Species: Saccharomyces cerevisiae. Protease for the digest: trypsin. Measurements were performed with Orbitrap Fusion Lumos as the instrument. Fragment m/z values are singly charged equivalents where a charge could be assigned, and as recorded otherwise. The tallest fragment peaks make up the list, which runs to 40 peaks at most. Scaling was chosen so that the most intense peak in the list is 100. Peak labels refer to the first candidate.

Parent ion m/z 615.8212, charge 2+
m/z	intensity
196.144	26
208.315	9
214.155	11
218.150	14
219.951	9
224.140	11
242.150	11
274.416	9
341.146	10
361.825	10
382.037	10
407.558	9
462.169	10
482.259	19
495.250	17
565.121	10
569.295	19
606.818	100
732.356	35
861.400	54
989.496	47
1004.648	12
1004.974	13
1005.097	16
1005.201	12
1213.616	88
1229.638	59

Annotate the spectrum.
218.15,y2
569.30,y5
732.36,y6
861.40,y7
989.50,y8
495.25,y8^2
242.15,b2
224.14,b2-18
482.26,b4-17
214.16,a2
606.82,precursor-18^2

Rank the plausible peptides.
QLKEYYTSAK (prob. 99%)

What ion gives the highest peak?
At m/z 606.818 the ion is precursor-18^2, which denotes the whole peptide after loss of water.

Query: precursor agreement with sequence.
The computed m/z is 615.8219; the error is therefore -1.1 ppm.

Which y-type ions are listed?
y2, y5, y6, y7 and y8.